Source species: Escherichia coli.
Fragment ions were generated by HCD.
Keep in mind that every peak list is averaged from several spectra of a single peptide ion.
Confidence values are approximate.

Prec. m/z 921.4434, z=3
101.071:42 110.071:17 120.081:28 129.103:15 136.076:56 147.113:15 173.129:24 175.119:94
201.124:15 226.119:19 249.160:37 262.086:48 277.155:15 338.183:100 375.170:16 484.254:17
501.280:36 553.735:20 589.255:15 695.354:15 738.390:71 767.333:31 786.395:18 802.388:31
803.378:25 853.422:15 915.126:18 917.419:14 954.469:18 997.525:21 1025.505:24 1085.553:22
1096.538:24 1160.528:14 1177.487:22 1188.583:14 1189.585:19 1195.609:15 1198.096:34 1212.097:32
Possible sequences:
1. N(deam)MITGAAQM(ox)DGAILVVAATDGPM(ox)PQTR [low]
2. N(deam)M(ox)ITGAAQMDGAILVVAATDGPM(ox)PQTR [very low]
Fragment ions for the leading candidate: 101.071 [imm Q] | 175.119 [y1] | 484.254 [y4-NH3] | 501.280 [y4] | 738.390 [y7-CH4SO] | 802.388 [y7] | 803.378 [y7 13C] | 853.422 [y8-CH4SO] | 917.419 [y8] | 954.469 [y9-CH4SO] | 1025.505 [y10-CH4SO] | 1096.538 [y11-CH4SO] | 1160.528 [y11] | 1195.609 [y12-CH4SO]